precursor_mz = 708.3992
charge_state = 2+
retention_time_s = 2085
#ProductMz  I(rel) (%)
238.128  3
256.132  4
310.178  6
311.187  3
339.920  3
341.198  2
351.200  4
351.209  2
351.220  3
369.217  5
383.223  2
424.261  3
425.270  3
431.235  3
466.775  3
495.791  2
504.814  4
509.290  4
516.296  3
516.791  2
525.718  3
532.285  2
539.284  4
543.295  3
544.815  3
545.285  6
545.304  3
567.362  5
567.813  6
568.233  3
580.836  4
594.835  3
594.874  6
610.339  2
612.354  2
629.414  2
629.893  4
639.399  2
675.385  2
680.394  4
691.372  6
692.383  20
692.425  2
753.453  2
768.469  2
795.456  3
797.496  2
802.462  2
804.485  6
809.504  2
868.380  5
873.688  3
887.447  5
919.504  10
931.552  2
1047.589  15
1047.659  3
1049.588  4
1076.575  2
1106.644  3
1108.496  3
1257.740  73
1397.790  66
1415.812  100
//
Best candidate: GTPLKDIPNVAYK
Confidence in the match: very strong
Mods: none
Theoretical neutral mass: 1414.7820 Da
Intensity explained: 30%
Cleavages seen: 6 of 12
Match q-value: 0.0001
Neutral mass: 1414.784 Da
Annotated peaks: {"256.132": "b3", "310.178": "y2", "351.200": "b4-H2O", "369.217": "b4", "424.261": "int. IPNV", "509.290": "b10-H2O^2", "544.815": "b11-H2O^2", "545.304": "b11-NH3^2", "580.836": "y10^2", "691.372": "y6", "919.504": "y8", "1047.589": "y9", "1106.644": "b11", "1257.740": "y11"}

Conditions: Sampled organism(s): Arabidopsis thaliana. The sample: material: seedlings; time: 10 days; extract: anti-GFP immunoprecipitation. The proteins underwent trypsin digestion. MS/MS on timsTOF Pro, fragmentation by CID.